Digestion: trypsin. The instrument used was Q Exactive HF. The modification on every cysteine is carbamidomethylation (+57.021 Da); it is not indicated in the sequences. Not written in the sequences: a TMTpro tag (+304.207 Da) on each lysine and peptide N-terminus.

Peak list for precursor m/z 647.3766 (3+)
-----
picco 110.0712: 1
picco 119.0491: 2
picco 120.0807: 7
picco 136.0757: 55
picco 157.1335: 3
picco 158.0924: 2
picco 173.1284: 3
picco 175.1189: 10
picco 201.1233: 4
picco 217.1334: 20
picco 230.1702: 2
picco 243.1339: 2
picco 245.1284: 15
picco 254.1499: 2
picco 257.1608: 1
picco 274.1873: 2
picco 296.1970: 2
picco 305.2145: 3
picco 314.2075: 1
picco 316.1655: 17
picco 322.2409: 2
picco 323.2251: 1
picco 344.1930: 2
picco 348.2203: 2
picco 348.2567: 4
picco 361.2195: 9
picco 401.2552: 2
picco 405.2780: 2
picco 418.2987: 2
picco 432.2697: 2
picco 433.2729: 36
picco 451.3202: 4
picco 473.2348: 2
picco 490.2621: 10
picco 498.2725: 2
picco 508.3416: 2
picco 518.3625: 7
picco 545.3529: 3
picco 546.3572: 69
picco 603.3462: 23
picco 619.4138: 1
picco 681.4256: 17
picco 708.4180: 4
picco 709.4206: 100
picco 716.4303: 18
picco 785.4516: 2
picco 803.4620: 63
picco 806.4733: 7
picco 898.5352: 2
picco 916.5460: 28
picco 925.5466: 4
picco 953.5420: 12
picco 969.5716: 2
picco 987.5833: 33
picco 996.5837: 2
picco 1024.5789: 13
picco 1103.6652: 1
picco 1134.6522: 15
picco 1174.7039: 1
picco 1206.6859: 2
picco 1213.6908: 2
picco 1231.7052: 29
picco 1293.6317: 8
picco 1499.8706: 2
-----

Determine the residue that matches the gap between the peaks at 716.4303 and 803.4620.
Observed 87.0317, residue mass 87.0320, matched to serine (S).

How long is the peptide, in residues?
Residue count: 14.

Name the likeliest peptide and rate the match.
* QLYPFAISLIESVR: confident, 99%

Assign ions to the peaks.
120.08 Imm-F; 136.08 Imm-Y; 158.09 y1-NH3+; 173.13 int IS-CO; 175.12 y1+; 201.12 int IS; 217.13 int PF-CO; 243.13 int IE; 245.13 int PF; 257.16 y2-NH3+; 274.19 y2+; 296.20 int ISL-H2O; 305.21 cleaved tag; 314.21 int ISL; 316.17 int PFA; 344.19 y3-NH3+; 361.22 y3+; 405.28 a1+; 433.27 b1+; 473.23 y4-NH3+; 490.26 y4+; 518.36 a2+; 546.36 b2+; 603.35 y5+; 681.43 a3+; 709.42 b3+; 716.43 y6+; 785.45 y7-H2O+; 803.46 y7+; 806.47 b4+; 898.54 y8-H2O+; 916.55 y8+; 925.55 a5+; 953.54 b5+; 969.57 y9-H2O+; 987.58 y9+; 996.58 a6+; 1024.58 b6+; 1134.65 y10+; 1206.69 b8-H2O+; 1213.69 y11-H2O+; 1231.71 y11+

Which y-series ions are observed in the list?
y1, y2, y3, y4, y5, y6, y7, y8, y9, y10 and y11.